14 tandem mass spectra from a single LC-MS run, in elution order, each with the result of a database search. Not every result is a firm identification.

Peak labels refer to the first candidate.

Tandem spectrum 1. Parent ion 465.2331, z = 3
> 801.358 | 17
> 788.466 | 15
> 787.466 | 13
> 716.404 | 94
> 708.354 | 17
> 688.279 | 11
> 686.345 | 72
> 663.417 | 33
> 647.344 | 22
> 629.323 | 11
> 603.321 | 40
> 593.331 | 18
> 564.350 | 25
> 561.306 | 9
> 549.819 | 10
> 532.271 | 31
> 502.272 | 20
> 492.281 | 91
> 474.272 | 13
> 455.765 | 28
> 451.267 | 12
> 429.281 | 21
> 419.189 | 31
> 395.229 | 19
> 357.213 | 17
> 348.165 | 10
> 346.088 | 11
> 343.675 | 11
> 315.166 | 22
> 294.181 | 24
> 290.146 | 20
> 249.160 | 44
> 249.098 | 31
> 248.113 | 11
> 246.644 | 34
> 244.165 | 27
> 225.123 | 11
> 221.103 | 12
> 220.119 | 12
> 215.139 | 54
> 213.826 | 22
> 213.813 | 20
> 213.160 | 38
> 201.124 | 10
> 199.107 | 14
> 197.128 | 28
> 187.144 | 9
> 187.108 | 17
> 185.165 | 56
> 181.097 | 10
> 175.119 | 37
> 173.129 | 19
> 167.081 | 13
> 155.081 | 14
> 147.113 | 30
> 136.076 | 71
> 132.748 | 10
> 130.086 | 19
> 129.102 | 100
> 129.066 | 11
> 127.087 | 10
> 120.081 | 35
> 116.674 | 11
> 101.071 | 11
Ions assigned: y1 +K (147.113); y2 +F (294.181); y3 +T (395.229); y4 +P (492.281); y4^2 (246.644); y5 +T (593.331); y6 +D (708.354); b3 +LKD (357.213); b6^2 +VN(deam)D (343.675); b7 +D (801.358); y1-H2O (129.102); y1-NH3 (130.086); y4-H2O (474.272); N(deam)DD internal (346.088); imm F (120.081)
Assignment: LKDVN(deam)DDTPTFK
Match confidence: probable, 95%
Cleavages seen: 7 of 11; Precursor neutral mass: 1392.677 Da

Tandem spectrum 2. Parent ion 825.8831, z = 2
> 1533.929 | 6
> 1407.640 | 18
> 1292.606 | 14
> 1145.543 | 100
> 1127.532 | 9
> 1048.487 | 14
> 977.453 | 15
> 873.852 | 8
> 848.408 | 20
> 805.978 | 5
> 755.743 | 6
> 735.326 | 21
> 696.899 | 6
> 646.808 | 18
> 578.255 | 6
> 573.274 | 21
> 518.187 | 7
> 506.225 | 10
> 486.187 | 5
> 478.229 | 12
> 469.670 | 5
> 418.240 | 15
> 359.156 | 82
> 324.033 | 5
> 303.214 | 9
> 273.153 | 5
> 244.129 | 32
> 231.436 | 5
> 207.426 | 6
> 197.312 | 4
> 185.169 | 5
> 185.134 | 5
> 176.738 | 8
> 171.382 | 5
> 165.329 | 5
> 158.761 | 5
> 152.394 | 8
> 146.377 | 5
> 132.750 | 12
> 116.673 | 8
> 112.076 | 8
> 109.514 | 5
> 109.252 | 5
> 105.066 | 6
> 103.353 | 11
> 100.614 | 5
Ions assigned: y2 +RK (303.214); y3 +D (418.240); y6 +SDD (735.326); y7 +I (848.408); y8 +E (977.453); y9 +A (1048.487); y10 +P (1145.543); y10^2 (573.274); y11 +F (1292.606); y11^2 (646.808); y12 +D (1407.640); b2 +SK(fo) (244.129); b3 +D (359.156); b4 +F (506.225); y10-H2O (1127.532); a4 (478.229)
Assignment: SK(fo)DFPAEISDDDRK
Match confidence: uncertain, 60%
Could also be: (fo)-SKDFPAEISDDDRK [outside chance, 25%]; S(fo)KDFPAEISDDDRK [outside chance, 5%]
The peaks do not settle the modification site.
Precursor neutral mass: 1649.752 Da

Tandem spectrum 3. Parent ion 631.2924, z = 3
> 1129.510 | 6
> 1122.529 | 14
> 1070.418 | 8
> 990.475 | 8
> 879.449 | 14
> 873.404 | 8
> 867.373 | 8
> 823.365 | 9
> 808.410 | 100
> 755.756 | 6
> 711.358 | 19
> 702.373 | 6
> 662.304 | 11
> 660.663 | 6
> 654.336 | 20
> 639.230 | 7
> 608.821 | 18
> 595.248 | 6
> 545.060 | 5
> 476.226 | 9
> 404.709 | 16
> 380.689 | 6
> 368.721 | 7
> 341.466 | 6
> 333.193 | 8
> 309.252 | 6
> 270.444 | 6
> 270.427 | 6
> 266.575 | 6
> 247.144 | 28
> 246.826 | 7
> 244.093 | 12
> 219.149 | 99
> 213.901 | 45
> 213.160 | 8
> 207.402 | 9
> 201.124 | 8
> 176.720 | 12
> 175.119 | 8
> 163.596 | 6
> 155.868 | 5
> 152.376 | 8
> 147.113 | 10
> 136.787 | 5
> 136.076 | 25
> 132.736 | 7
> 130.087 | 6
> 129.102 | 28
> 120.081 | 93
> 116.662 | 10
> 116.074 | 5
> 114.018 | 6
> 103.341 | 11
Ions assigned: y1 +K (147.113); y2 +W (333.193); y5 +PSH (654.336); y6 +G (711.358); y7 +P (808.410); y7^2 (404.709); y8 +A (879.449); y10 +DQ (1122.529); y15^2 (823.365); b2 +FV (247.144); y1-H2O (129.102); y1-NH3 (130.087); y9-NH3 (990.475); a2 (219.149); DQ internal (244.093); PGPSH internal (476.226); PGPSHW internal (662.304); imm F (120.081); imm Y (136.076)
Assignment: FVYGDSTDQAPGPSHWK
Match confidence: secure, 99%
Cleavages seen: 8 of 16; Precursor neutral mass: 1890.855 Da; Specificity: one end was not made by the enzyme

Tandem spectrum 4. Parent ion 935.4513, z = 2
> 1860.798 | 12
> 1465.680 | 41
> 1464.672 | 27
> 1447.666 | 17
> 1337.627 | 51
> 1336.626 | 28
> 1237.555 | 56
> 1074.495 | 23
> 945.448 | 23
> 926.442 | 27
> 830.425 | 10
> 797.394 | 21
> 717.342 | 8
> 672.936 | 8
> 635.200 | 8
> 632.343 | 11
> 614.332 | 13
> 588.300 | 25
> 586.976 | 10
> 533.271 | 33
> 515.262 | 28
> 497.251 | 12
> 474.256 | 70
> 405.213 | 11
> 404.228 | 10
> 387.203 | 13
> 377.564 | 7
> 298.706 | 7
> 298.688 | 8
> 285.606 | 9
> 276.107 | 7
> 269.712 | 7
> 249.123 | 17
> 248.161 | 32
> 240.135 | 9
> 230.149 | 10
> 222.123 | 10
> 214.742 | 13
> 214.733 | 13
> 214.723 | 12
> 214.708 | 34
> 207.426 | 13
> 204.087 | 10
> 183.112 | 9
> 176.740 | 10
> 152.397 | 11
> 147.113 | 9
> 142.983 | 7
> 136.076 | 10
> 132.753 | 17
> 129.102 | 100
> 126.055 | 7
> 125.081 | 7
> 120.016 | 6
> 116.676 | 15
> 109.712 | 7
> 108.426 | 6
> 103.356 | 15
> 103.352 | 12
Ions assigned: y1 +K (147.113); y2 +T (248.161); y4 +PE (474.256); y5 +N (588.300); y6 +E (717.342); y7 +L (830.425); y8 +D (945.448); y9 +E (1074.495); y10 +Y (1237.555); y11 +V (1336.626); y12 +Q (1464.672); b3 +EFK (405.213); b4 +Q (533.271); b5 +V (632.343); y1-H2O (129.102); y2-H2O (230.149); y12-NH3 (1447.666); b3-H2O (387.203); b4-H2O (515.262); b5-H2O (614.332); a2 (249.123); p-NH3^2 (926.442); FKQ internal (404.228); imm Y (136.076); y11 isotope (1337.627); y12 isotope (1465.680)
Assignment: EFKQVYEDLENPETK isolated at M+1
Match confidence: secure, 99%
Cleavages seen: 11 of 14; Precursor neutral mass: 1868.888 Da (M+1 peak)

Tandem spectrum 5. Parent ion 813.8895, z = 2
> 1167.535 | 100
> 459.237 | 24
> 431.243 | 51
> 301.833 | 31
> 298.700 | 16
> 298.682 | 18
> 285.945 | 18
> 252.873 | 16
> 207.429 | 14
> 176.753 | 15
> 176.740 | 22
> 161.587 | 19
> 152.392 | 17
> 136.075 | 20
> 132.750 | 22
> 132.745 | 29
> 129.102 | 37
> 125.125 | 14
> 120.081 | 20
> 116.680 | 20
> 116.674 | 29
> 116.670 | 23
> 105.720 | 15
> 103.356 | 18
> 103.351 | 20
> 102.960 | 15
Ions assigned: y9 (1167.535); b4 (459.237); a4 (431.243); imm F (120.081)
Assignment: KGC(cam)IPQFFC(cam)AQNR isolated at M+1
Match confidence: uncertain, 60%
Precursor neutral mass: 1625.764 Da (M+1 peak)

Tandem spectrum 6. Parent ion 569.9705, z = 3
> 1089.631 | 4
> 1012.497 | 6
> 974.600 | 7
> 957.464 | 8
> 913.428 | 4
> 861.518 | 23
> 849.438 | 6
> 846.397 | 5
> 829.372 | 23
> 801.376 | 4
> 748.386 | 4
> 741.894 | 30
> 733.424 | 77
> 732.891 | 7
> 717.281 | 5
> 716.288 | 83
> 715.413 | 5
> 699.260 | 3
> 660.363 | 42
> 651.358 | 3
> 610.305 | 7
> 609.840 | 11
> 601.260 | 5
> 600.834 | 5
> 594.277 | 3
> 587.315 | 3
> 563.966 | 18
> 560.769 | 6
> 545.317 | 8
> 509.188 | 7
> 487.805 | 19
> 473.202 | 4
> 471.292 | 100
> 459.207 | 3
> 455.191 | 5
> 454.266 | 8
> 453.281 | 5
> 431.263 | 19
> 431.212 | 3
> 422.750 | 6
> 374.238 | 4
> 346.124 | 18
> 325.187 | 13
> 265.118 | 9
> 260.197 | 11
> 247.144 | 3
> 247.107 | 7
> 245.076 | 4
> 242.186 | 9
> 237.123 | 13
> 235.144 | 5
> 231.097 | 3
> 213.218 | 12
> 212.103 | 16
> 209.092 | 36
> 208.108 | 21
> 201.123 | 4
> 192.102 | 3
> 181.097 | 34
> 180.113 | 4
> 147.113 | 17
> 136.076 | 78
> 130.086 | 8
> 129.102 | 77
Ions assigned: y1 +K (147.113); y2 +L (260.197); y3 +N (374.238); y4 +P (471.292); y6 +YV (733.424); y7 +K (861.518); y7^2 (431.263); y8 +I (974.600); y8^2 (487.805); y9 +D (1089.631); y9^2 (545.317); y10^2 +E (609.840); y11^2 +T (660.363); y12^2 +Y (741.894); y1-H2O (129.102); y1-NH3 (130.086); y2-H2O (242.186); y4-H2O (453.281); y4-NH3 (454.266); y7-NH3^2 (422.750); y10-H2O^2 (600.834); y11-H2O^2 (651.358); y12-H2O^2 (732.891); b2-H2O (208.108); b2-NH3 (209.092); b4-NH3 (473.202); b5-H2O (601.260); b6-H2O (716.288); b7-H2O (829.372); b8-H2O (957.464); b9-H2O^2 (560.769); b10-H2O^2 (610.305); p-H2O^3 (563.966); PN internal (212.103); TE internal (231.097); YT-CO internal (237.123); ED internal (245.076); YT-H2O internal (247.107); YT internal (265.118); PNL internal (325.187); TED internal (346.124); TEDI internal (459.207); YTED internal (509.188); imm Y (136.076)
Assignment: QPYTEDIKYVPNLK
Match confidence: secure, 99%
Cleavages seen: 11 of 13; Precursor neutral mass: 1706.890 Da; Specificity: one end was not made by the enzyme

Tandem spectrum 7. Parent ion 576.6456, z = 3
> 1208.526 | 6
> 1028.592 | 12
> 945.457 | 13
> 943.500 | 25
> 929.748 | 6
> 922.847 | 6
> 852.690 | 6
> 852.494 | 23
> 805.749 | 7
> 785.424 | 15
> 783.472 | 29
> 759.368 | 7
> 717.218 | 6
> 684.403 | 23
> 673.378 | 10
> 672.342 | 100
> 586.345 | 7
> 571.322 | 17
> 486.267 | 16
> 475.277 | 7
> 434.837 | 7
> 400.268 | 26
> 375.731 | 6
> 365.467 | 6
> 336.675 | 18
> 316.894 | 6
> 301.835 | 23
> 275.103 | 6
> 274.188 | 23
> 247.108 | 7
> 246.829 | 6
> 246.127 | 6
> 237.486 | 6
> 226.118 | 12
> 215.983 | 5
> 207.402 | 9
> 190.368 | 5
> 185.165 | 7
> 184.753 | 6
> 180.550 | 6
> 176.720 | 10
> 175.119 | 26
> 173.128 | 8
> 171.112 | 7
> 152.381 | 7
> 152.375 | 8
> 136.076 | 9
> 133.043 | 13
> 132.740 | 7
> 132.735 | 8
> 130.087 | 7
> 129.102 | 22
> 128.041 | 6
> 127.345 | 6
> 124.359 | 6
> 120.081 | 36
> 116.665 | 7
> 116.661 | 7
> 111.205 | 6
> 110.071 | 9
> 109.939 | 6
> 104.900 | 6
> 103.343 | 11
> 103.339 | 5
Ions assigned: y1 +R (175.119); y6 (672.342); y6^2 (336.675); y7 +L (785.424); y8 +C(cam) (945.457); b5 (571.322); b6 +L (684.403); b7 +V (783.472); b8 +C(cam) (943.500); a2 (173.128); imm C(cam) (133.043)
Assignment: SLRVN(deam)LVC(cam)LPQQGSR
Match confidence: probable, 85%
Cleavages seen: 6 of 14; Precursor neutral mass: 1726.915 Da

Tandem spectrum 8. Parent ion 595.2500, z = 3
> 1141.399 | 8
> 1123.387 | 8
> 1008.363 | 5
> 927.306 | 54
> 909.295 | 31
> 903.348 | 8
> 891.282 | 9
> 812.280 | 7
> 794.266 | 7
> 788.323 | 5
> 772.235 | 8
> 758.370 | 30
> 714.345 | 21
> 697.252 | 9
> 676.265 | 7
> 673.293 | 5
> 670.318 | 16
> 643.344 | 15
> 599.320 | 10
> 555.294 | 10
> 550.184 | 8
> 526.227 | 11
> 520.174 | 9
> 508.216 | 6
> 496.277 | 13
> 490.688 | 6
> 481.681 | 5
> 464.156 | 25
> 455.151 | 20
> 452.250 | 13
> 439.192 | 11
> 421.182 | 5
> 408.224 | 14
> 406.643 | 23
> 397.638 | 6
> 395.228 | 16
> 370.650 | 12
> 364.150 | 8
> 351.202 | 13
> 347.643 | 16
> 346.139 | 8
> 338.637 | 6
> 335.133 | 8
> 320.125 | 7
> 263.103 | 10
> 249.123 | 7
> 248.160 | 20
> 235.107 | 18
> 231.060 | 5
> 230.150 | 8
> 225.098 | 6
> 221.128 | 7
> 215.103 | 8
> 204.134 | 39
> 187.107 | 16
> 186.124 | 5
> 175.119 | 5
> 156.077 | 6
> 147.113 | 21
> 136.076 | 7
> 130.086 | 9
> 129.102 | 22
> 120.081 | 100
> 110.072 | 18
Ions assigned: y1 +K (147.113); y2 +T (248.160); y3 +F (395.228); y4 +T (496.277); y5 +F (643.344); y6 +D (758.370); b2 +HS (225.098); b4 +VD (439.192); b5 +S (526.227); b6 +F (673.293); b7 +D(al) (812.280); b7^2 (406.643); b8 +D (927.306); b8^2 (464.156); b10 +VD (1141.399); y1-H2O (129.102); y1-NH3 (130.086); y2-H2O (230.150); b4-H2O (421.182); b5-H2O (508.216); b7-H2O (794.266); b7-H2O^2 (397.638); b8-H2O (909.295); b8-H2O^2 (455.151); b9-H2O (1008.363); b10-H2O (1123.387); SV internal (187.107); VD internal (215.103); FT-CO internal (221.128); SF internal (235.107); FT internal (249.123); DF internal (263.103); DFT-H2O internal (346.139); DFT internal (364.150); imm H (110.072); imm F (120.081)
Assignment: HSVDSFDDVDFTFTK and an aluminium ion in place of three protons (+23.958 Da), position not fixed by the fragments
Match confidence: probable, 90%
Precursor neutral mass: 1782.728 Da

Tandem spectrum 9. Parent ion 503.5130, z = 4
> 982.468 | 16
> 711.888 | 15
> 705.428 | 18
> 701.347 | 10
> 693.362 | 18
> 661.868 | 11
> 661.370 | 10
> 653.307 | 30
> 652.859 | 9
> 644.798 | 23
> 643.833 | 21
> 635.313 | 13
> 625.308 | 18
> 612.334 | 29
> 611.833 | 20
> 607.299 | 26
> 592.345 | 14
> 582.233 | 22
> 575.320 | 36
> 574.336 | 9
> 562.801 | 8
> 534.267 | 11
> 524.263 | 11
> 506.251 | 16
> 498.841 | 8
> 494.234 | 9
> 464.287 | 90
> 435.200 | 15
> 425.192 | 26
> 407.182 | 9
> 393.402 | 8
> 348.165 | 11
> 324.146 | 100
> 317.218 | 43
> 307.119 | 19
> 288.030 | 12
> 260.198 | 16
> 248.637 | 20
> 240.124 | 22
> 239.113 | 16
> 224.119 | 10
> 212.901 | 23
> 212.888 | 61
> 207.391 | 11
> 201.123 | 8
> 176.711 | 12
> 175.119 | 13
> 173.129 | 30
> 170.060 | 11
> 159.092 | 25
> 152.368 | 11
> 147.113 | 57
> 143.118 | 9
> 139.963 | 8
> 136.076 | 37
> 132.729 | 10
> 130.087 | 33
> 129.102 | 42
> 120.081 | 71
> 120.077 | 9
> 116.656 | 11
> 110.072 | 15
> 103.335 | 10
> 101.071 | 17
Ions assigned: y1 +K (147.113); y2 +L (260.198); y3 +G (317.218); y4 +F (464.287); y5 +Q (592.345); y6 +L (705.428); y10^2 (643.833); y11^2 +V (693.362); b2 +WH (324.146); b3 +T (425.192); b4 +V (524.263); b5 +T (625.308); b10^2 (653.307); y1-H2O (129.102); y1-NH3 (130.087); y5-NH3 (575.320); y10-CH4SO^2 (611.833); y10-NH3^2 (635.313); y11-CH4SO^2 (661.370); b3-H2O (407.182); b4-H2O (506.251); b5-H2O (607.299); b10-NH3^2 (644.798); TV-CO internal (173.129); TV internal (201.123); HT internal (239.113); YRN(deam) internal (435.200); VYRN(deam) internal (534.267); YRN(deam)M(ox) internal (582.233); imm Q (101.071); imm H (110.072); imm F (120.081); imm Y (136.076); imm W (159.092); y10-CH4SO^2 isotope (612.334); y11-CH4SO^2 isotope (661.868)
Assignment: WHTVTVYRN(deam)M(ox)LQFGLK isolated at M+1
Match confidence: probable, 90%
Cleavages seen: 11 of 15; Precursor neutral mass: 2010.023 Da (M+1 peak)

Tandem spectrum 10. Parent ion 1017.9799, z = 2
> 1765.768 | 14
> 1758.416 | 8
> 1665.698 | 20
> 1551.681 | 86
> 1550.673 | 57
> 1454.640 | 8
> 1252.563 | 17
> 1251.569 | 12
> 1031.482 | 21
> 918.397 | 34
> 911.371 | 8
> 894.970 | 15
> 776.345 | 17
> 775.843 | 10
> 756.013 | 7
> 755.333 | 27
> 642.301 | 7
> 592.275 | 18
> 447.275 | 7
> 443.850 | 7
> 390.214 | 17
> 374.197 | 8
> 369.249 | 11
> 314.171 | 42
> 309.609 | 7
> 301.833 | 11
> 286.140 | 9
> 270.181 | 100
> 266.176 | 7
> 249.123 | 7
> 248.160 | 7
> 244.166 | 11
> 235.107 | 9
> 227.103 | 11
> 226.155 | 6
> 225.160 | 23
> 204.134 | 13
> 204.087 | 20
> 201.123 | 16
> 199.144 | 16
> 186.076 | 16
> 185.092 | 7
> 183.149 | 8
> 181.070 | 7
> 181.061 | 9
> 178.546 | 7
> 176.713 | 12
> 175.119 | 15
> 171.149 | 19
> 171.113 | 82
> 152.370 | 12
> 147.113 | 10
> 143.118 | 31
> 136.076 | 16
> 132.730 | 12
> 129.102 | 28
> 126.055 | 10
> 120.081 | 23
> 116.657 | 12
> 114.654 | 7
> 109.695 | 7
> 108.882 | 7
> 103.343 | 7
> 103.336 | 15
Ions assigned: y1 +K (147.113); y2 +G (204.134); y3 +W (390.214); y5 +SD (592.275); y6 +Y (755.333); y7 +Y (918.397); y8 +L (1031.482); y10 +GY (1251.569); y13 +PSD (1550.673); y13^2 (775.843); y14 +D (1665.698); b2 +AV (171.113); b3 +V (270.181); b4 +V (369.249); y1-H2O (129.102); a2 (143.118); VV-CO internal (171.149); PS internal (185.092); VV internal (199.144); VVD internal (314.171); imm Y (136.076); y13^2 isotope (776.345); y10 isotope (1252.563); y13 isotope (1551.681)
Assignment: AVVVDPSDGYLYYSDWGK isolated at M+1
Match confidence: secure, 99%
Cleavages seen: 12 of 17; Precursor neutral mass: 2033.945 Da (M+1 peak)

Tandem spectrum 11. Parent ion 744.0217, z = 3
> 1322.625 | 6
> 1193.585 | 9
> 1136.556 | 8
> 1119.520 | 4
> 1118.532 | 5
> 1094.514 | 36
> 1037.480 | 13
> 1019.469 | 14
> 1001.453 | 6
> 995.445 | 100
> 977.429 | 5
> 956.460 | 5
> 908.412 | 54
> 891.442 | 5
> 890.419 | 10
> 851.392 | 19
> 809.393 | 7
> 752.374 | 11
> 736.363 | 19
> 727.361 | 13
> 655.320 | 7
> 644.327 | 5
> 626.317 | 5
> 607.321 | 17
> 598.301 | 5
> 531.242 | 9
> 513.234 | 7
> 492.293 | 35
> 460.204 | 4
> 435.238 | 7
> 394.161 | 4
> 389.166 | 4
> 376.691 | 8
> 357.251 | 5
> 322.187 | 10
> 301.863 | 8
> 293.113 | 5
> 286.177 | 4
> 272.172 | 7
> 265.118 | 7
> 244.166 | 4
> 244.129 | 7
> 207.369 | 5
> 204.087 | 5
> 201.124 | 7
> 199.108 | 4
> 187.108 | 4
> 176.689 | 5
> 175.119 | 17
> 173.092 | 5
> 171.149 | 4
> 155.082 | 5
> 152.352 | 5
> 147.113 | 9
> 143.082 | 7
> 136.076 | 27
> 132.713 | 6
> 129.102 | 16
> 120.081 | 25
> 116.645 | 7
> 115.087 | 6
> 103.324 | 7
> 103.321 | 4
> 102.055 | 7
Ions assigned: y1 +R (175.119); y2 +F (322.187); y4 +GL (492.293); y5 +D (607.321); y6 +E (736.363); y7 +N(deam) (851.392); y8 +G (908.412); y9 +S (995.445); y10 +V (1094.514); y11 +V (1193.585); b2 +AA (143.082); b3 +T (244.129); b5 +SE (460.204); b6 +A (531.242); b7 +L (644.327); b10 +TYE (1037.480); b11 +V (1136.556); y9-H2O (977.429); b6-H2O (513.234); b7-H2O (626.317); b8-H2O (727.361); b9-H2O (890.419); b10-H2O (1019.469); b11-H2O (1118.532); a2 (115.087); AT-H2O internal (155.082); AT internal (173.092); VS internal (187.108); TY internal (265.118); ALT internal (286.177); YE internal (293.113); ATSE internal (389.166); TYE internal (394.161); imm E (102.055); imm F (120.081); imm Y (136.076)
Assignment: AATSEALTYEVVSGN(deam)EDGLFR
Match confidence: secure, 99%
Cleavages seen: 15 of 20; Precursor neutral mass: 2229.043 Da

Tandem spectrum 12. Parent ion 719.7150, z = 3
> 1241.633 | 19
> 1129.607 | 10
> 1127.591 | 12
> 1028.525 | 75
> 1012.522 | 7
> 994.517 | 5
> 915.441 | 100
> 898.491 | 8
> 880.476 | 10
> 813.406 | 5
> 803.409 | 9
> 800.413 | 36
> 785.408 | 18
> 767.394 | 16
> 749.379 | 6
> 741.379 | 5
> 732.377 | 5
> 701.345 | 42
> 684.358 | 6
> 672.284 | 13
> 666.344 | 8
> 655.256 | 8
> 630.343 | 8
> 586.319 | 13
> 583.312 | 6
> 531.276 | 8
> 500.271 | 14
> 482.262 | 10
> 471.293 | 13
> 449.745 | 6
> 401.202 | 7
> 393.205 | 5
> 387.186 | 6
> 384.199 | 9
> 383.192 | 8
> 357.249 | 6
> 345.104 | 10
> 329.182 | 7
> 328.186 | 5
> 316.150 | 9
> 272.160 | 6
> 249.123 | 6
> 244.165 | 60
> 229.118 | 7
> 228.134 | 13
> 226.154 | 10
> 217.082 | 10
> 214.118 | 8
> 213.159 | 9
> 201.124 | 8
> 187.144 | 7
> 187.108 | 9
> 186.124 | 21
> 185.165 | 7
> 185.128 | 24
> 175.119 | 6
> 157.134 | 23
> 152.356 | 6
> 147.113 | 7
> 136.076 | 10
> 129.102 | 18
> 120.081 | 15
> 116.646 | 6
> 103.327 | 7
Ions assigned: y1 +K (147.113); y2 +P (244.165); y3^2 +T(fo) (187.108); y6 +NDV (701.345); y7 +V (800.413); y8 +D (915.441); y9 +L (1028.525); y10 +V (1127.591); y11 +N (1241.633); b2 +LA (185.128); b3 +S (272.160); b4 +E (401.202); b5 +V (500.271); b8 +TTT (803.409); b11 +INV (1129.607); y1-H2O (129.102); y2-H2O (226.154); b4-H2O (383.192); b5-H2O (482.262); b6-H2O (583.312); b7-H2O (684.358); b8-H2O (785.408); b9-H2O (898.491); b10-H2O (1012.522); a2 (157.134); VL-CO internal (185.165); NV-CO internal (186.124); VT internal (201.124); VL internal (213.159); NV internal (214.118); SE internal (217.082); IN internal (228.134); EV internal (229.118); SEV internal (316.150); VLD internal (328.186); TIN internal (329.182); ASEV internal (387.186)
Assignment: LASEVTTTINVLDVNDVT(fo)PK
Match confidence: probable, 85%
Cleavages seen: 14 of 19; Precursor neutral mass: 2156.123 Da

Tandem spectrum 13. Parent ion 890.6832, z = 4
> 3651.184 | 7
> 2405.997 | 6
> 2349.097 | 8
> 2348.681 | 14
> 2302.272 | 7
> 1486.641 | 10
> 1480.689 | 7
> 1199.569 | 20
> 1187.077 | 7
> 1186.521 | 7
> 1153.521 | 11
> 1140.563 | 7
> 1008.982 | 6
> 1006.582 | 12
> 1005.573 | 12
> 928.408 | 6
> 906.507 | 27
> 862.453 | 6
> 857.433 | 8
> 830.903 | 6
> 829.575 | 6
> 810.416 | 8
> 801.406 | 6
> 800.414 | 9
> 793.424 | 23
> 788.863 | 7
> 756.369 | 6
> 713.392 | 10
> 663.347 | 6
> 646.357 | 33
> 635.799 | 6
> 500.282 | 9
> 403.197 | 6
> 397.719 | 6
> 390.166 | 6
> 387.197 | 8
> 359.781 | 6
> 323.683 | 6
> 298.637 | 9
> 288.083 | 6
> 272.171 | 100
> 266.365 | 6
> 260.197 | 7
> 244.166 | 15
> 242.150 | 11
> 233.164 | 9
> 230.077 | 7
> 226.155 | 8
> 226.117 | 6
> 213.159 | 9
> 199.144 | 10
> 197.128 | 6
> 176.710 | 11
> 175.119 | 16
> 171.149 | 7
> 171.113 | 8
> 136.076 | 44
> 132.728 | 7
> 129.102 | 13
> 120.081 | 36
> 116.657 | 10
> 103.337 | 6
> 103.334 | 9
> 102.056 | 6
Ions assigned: y1 +R (175.119); y2 +P (272.171); y3 +D (387.197); y4 +I (500.282); y5 +Y (663.347); y6 +F (810.416); y9 +PYE (1199.569); y12 +GN(deam)D (1486.641); y26^2 (1480.689); b2 +VA (171.113); b3 +A (242.150); b7 (713.392); b8-H2O^2 (397.719); GN(deam)D internal (288.083); PYE internal (390.166); imm E (102.056); imm F (120.081); imm Y (136.076)
Assignment: VAAIDKDVGPNAELEYTITAGN(deam)DPYEFYIDPR isolated at M+2
Match confidence: favoured, 75%
Could also be: VAAIDKDVGPNAELEYTITAGNDPYEFYIDPR isolated at M+3 [outside chance, 5%]; VAAIDKDVGPN(deam)AELEYTITAGNDPYEFYIDPR isolated at M+2 [outside chance, 5%]
The extra dalton could be deamidation or an isotope peak.
Precursor neutral mass: 3558.704 Da (M+2 peak)

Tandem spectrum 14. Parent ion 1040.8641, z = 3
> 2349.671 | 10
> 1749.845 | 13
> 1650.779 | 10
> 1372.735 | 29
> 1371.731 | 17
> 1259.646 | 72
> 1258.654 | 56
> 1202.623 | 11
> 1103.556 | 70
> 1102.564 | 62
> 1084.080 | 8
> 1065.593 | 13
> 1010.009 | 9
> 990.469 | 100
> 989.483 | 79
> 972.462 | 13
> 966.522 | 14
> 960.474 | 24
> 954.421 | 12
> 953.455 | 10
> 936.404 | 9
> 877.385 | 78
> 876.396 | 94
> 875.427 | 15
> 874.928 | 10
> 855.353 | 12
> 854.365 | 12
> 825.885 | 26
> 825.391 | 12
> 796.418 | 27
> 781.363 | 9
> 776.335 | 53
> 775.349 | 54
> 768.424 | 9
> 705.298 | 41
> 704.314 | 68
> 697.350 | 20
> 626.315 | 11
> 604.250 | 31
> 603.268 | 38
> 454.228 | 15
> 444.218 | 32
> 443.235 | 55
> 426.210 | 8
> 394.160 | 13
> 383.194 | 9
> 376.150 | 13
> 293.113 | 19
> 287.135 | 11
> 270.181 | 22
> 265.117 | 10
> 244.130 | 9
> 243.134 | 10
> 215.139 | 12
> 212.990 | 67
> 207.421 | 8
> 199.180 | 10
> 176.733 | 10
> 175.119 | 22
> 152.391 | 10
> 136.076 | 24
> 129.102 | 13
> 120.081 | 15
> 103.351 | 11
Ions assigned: y1 +R (175.119); y4 +PGN (443.235); y5 +C(cam) (603.268); y6 +T (704.314); y7 +A (775.349); y8 +T (876.396); y9 +I (989.483); y10 +L (1102.564); y12 +GV (1258.654); y13 +L (1371.731); y21^2 (1084.080); b2 +YE (293.113); b3 +T (394.160); b7 (855.353); b8 +V (954.421); b15 (1650.779); b15^2 (825.885); b16 +V (1749.845); b16^2 (875.427); b18^2 +LG (960.474); b19^2 +V (1010.009); b24^2 (1259.646); y4-NH3 (426.210); y9-NH3 (972.462); b3-H2O (376.150); b8-H2O (936.404); b14-H2O^2 (781.363); a2 (265.117); IT internal (215.139); DK internal (244.130); VLG internal (270.181); PDGL internal (383.194); PDGLA internal (454.228); imm F (120.081); imm Y (136.076)
Assignment: YETFQN(deam)AVDKPDGLAVLGVLITATC(cam)PGNR
Match confidence: favoured, 65%
Could also be: YETFQ(deam)NAVDKPDGLAVLGVLITATC(cam)PGNR [outside chance, 25%]
The peaks do not settle the modification site.
Precursor neutral mass: 3119.570 Da

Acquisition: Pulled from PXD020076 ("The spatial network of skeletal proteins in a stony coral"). The sample comes from Stylophora pistillata. The study maps spatial protein–protein interactions among the organic matrix proteins embedded in the skeleton of the stony coral Stylophora pistillata. Cleaned, powdered skeleton was chemically cross-linked with BS3, then decalcified in EDTA, giving EDTA-soluble and EDTA-insoluble protein fractions. Cross-linked peptides were identified by tandem mass spectrometry to build interaction networks. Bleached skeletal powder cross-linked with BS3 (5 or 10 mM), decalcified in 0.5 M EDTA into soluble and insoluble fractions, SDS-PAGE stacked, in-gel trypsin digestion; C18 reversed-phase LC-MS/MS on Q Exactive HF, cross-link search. Sample conditions: material: skeleton (cleaned skeletal powder); treatment: BS3 cross-linking; extract: EDTA-soluble skeletal organic matrix. Digestion: trypsin. Which instrument? Q Exactive HF.